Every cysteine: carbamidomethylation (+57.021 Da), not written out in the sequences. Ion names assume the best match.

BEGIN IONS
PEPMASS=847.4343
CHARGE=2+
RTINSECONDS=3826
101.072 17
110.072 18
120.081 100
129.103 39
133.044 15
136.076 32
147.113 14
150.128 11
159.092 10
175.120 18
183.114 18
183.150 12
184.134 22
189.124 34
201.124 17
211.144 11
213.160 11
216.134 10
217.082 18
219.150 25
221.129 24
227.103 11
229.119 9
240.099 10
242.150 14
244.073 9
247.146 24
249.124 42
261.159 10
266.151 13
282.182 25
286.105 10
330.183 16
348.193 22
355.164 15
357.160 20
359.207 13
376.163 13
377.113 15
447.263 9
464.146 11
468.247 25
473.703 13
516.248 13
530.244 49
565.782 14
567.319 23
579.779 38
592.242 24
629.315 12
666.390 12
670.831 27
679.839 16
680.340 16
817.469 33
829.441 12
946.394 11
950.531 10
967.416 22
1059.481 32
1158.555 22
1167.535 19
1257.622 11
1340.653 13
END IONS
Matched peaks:
101.072	imm. Q
120.081	imm. F
133.044	imm. C(cam)
189.124	y2+
217.082	b2+
330.183	internal VTF-H2O
348.193	internal VTF
355.164	internal PEQ
376.163	internal CSK
377.113	b3+
447.263	internal VVTF
464.146	b4+
468.247	internal PEQL
473.703	b8++
530.244	b9++
567.319	internal PEQLV
579.779	b10++
592.242	b5+
629.315	b11++
670.831	b12-H2O++
679.839	b12++
680.340	b12++ M+1
946.394	b8+
1059.481	b9+
1158.555	b10+
1257.622	b11+
1340.653	b12-H2O+
Leading candidate: SECSKPEQLVVTFVA [0.99]
Formula: C74H120N18O25S
Theoretical neutral mass: 1692.8393 Da
Explained intensity: 49%
Bond coverage: 10 of 14
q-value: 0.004
Protein: Solute carrier family 25 member 3 (SLC25A3, Q00325)
Protein positions: 255-269
Species: Homo sapiens
Neutral mass: 1692.854 Da

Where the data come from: The sample was taken from Homo sapiens. The sample: strain: SK-MEL-103; material: cells; treatment: bait: FLAG-S-NRAS Q61R; extract: tandem affinity purification (anti-FLAG then S-protein). The sample was digested using trypsin. The peptide ions were fragmented by HCD; the mass spectrometer was Q Exactive.